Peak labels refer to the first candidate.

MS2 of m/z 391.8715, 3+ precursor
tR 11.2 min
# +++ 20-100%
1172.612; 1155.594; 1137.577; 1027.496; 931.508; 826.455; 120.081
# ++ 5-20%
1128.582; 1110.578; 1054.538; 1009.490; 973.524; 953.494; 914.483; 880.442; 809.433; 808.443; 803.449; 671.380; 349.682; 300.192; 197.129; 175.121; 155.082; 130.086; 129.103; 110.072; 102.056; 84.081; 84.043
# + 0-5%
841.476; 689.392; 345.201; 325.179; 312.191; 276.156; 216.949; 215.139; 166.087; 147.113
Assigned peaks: 826.46 = y6, 1027.50 = b8, 120.08 = Imm-F, 84.08 = Imm-K-NH3, 973.52 = y7, 808.44 = y6-H2O, 110.07 = Imm-H, 129.10 = y1-H2O, 1009.49 = b8-H2O, 880.44 = b7-H2O, 130.09 = y1-NH3, 671.38 = y5-H2O, 809.43 = y6-NH3, 102.06 = a1, 345.20 = y5++, 325.18 = y7+++, 147.11 = y1, 276.16 = y2, 689.39 = y5
Ranking: {"EAFHERKEK": "99%"}
PTMs: none
Calculated monoisotopic mass: 1172.5938 Da
Precursor error: -1.0 ppm
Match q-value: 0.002
Source protein: Scaffold attachment factor B2 (SAFB2, Q14151)
Residues: 652-660
Measured neutral mass: 1172.593 Da
Stretches of unproven order: E1-A2, E5-K7

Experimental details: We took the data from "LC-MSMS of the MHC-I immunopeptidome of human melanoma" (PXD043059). The sample was prepared from Homo sapiens. Sample conditions: extract: MHC class I immunoprecipitated peptides. The experiment did not involve protease digestion of the sample. The mass spectrometer used for acquisition was orbitrap.